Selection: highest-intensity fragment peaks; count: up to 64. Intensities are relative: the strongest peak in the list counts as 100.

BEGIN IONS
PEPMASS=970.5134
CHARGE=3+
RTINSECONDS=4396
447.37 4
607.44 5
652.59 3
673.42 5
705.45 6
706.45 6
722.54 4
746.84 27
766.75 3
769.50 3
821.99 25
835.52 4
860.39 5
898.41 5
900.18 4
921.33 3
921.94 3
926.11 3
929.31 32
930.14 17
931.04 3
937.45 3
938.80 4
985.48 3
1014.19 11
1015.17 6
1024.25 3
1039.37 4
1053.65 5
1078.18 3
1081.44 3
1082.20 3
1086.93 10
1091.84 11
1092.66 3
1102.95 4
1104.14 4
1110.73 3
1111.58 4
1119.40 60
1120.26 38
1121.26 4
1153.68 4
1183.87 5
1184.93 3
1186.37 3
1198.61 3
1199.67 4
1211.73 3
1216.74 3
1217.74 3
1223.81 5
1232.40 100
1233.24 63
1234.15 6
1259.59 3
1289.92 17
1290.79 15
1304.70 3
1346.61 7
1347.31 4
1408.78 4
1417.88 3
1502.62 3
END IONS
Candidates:
1. AFLDPEPLGIPLDDLPIDKNEEFLAK	0.85
PTMs: none
Elemental formula: C135H209N29O42
Calculated mass: 2908.5110 Da
Precursor mass error: +2.5 ppm
Species: Trypanosoma cruzi
Observed mass: 2908.518 Da
Explained peaks:
- 607.44: y5
- 766.75: y13^2+
- 929.31: y16^2+
- 1014.19: y18^2+
- 1119.40: y20^2+
- 746.84: y20^3+
- 1183.87: y21^2+
- 1232.40: y22^2+
- 821.99: y22^3+
- 1289.92: y23^2+
- 447.37: b4
- 673.42: b6
- 1053.65: b10
- 1216.74: b22^2+

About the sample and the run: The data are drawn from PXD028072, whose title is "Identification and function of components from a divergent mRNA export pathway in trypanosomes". The origin of the sample is Trypanosoma cruzi Dm28c. Experimental condition: strain: Dm28c; genotype: wild type. Proteolysis was carried out with trypsin. Recorded on LTQ Orbitrap XL ETD. Fragment tolerance: 0.5 m/z.